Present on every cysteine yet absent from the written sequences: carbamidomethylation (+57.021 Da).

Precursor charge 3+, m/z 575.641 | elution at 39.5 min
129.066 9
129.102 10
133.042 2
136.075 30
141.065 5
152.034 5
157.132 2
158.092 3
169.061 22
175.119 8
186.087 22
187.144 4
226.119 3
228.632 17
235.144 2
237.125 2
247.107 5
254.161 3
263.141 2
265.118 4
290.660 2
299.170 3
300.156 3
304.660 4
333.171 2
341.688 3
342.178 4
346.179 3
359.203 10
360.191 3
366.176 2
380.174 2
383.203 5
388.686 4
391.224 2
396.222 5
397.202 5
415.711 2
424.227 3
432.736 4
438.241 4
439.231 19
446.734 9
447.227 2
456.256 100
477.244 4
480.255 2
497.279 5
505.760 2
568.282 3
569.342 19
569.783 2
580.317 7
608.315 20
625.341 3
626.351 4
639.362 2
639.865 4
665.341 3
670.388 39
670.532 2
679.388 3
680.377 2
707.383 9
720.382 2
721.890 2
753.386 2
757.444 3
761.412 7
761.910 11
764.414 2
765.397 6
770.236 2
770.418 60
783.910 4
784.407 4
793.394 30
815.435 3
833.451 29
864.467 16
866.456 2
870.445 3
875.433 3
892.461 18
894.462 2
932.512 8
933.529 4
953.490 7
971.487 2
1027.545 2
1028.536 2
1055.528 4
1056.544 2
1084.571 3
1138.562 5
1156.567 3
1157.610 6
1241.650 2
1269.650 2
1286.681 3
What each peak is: 136.075 [imm(Y)], 158.092 [a2+], 169.061 [b2-NH3+], 175.119 [y1+], 186.087 [b2+], 226.119 [int. QP], 228.632 [y4++], 235.144 [int. VY-CO], 237.125 [int. YT-CO], 247.107 [int. YT-H2O], 254.161 [int. PR], 263.141 [int. VY], 265.118 [int. YT], 333.171 [b6++], 342.178 [y3-NH3+], 359.203 [y3+], 383.203 [int. PRE], 388.686 [b7-NH3++], 397.202 [b7++], 438.241 [y4-H2O+], 439.231 [y4-NH3+], 446.734 [b8++], 456.256 [y4+], 480.255 [int. PREP], 568.282 [b5+], 569.342 [y5+], 569.783 [b10-H2O++], 608.315 [int. PREPQ], 665.341 [b6+], 670.388 [y6+], 707.383 [int. PREPQV], 721.890 [y12++], 761.412 [y13-H2O++], 761.910 [y13-NH3++], 765.397 [a7+], 770.418 [y13++], 793.394 [b7+], 815.435 [y7-H2O+], 833.451 [y7+], 864.467 [a8+], 875.433 [b8-NH3+], 892.461 [b8+], 932.512 [y8+], 1055.528 [b9+], 1138.562 [b10-H2O+], 1156.567 [b10+], 1269.650 [b11+], 1286.681 [y11+]
Candidate: GQPREPQVYTLPPSR
ID confidence: confident, 99%
Formula: C76H121N23O23 | Explained intensity: 78% | Bonds covered: 12 of 14 | Measured neutral mass: 1723.901 Da | Residues whose order the peaks leave open: G1-Q2, P13-S14

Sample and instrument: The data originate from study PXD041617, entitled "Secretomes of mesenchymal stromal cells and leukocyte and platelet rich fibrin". Organism(s): Homo sapiens. Recorded for this sample: material: L-PRF conditioned medium; extract: conditioned medium, 3 kDa ultrafiltration. Proteins were digested with trypsin. Acquisition: HCD on LTQ Orbitrap Elite.